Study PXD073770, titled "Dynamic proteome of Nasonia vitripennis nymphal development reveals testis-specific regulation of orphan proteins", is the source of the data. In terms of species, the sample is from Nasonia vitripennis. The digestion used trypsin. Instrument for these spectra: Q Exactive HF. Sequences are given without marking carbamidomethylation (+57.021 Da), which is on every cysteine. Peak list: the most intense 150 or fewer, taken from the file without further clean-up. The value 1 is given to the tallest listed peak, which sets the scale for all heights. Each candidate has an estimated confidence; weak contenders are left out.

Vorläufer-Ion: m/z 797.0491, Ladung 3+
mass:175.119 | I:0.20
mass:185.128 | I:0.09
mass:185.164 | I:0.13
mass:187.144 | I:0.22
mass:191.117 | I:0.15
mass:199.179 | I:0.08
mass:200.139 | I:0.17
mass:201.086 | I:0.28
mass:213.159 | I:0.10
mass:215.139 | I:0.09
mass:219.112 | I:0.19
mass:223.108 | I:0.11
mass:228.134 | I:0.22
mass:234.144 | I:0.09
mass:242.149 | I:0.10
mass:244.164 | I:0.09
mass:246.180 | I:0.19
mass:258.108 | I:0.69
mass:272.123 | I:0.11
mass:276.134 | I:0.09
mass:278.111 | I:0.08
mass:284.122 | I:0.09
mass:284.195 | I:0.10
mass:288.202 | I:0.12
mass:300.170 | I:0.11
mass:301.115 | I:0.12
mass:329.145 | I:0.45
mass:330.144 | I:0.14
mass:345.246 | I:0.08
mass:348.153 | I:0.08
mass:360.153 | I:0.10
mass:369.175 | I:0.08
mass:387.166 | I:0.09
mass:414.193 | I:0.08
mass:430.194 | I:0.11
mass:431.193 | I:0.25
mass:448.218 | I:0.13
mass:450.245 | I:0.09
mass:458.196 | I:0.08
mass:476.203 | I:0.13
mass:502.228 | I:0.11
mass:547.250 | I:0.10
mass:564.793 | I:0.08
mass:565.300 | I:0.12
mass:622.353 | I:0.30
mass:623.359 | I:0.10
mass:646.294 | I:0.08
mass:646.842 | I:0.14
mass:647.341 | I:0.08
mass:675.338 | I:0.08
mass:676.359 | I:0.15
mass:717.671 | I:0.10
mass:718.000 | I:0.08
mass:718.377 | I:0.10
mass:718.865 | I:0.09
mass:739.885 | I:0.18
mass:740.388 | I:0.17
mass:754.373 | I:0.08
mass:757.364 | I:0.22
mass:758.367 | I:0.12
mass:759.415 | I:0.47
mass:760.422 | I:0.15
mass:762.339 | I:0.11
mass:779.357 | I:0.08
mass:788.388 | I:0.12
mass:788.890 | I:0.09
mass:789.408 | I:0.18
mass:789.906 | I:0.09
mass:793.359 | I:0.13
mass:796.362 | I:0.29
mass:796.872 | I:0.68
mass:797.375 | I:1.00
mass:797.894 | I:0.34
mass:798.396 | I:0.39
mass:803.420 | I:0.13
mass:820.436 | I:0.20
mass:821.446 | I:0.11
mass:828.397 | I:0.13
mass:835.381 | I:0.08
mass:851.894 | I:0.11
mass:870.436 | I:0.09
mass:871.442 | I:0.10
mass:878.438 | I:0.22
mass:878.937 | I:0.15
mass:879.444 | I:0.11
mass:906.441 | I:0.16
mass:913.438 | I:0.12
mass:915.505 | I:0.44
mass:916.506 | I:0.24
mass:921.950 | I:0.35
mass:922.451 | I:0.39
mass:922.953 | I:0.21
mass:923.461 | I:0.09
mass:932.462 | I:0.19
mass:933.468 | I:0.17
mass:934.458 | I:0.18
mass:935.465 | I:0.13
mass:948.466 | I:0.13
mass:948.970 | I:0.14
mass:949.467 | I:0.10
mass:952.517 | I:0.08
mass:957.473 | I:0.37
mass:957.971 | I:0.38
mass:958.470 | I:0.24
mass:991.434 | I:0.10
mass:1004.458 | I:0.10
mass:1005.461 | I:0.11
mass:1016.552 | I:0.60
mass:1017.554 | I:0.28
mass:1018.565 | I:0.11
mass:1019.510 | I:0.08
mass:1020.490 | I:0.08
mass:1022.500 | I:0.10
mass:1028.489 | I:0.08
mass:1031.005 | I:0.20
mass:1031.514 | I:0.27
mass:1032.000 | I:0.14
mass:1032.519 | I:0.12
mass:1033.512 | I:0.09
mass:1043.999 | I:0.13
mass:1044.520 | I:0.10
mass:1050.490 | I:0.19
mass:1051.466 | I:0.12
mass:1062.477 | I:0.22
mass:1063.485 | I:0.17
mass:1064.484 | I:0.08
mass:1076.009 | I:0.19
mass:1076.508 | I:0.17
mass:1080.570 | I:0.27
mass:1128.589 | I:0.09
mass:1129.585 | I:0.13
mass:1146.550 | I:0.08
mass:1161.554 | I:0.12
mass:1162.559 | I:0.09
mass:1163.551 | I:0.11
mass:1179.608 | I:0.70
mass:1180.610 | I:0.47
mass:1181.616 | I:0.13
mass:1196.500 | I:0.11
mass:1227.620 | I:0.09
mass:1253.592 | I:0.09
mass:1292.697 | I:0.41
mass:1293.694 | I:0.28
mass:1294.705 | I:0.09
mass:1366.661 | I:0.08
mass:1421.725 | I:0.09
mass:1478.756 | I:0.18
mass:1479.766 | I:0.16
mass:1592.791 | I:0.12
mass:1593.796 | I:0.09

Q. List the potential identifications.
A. GAEAFASYNGELYTGVHGGYVVK, 90%

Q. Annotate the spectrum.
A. 246.180 [y2] | 345.246 [y3] | 622.353 [y6] | 759.415 [y7] | 915.505 [y9] | 1016.552 [y10] | 1179.608 [y11] | 1292.697 [y12] | 646.842 [y12^2] | 1421.725 [y13] | 1478.756 [y14] | 739.885 [y14^2] | 1592.791 [y15] | 878.438 [y16^2] | 921.950 [y17^2] | 957.473 [y18^2] | 1031.005 [y19^2] | 258.108 [b3] | 329.145 [b4] | 547.250 [b6] | 788.388 [y15-17^2] | 913.438 [y17-17^2] | 948.466 [y18-18^2] | 1022.500 [y19-17^2] | 458.196 [b5-18] | 191.117 [internal AF-28] | 201.086 [internal AE] | 219.112 [internal AF] | 272.123 [internal AEA] | 278.111 [internal YN] | 301.115 [internal NGE] | 330.144 [internal EAF-18] | 348.153 [internal EAF] | 623.359 [y6 iso1] | 647.341 [y12^2 iso1] | 740.388 [y14^2 iso1] | 760.422 [y7 iso1] | 788.890 [y15-17^2 iso1] | 878.937 [y16^2 iso1] | 879.444 [y16^2 iso2] | 916.506 [y9 iso1] | 922.451 [y17^2 iso1] | 922.953 [y17^2 iso2] | 923.461 [y17^2 iso3] | 948.970 [y18-18^2 iso1] | 949.467 [y18-18^2 iso2] | 957.971 [y18^2 iso1] | 958.470 [y18^2 iso2] | 1017.554 [y10 iso1] | 1018.565 [y10 iso2] | 1031.514 [y19^2 iso1] | 1180.610 [y11 iso1] | 1181.616 [y11 iso2] | 1293.694 [y12 iso1] | 1294.705 [y12 iso2] | 1479.766 [y14 iso1] | 1593.796 [y15 iso1]

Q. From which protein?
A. Strictosidine synthase conserved region domain-containing protein (100118395, A0A7M7G615), residues 67 to 89.

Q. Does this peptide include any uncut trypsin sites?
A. None present.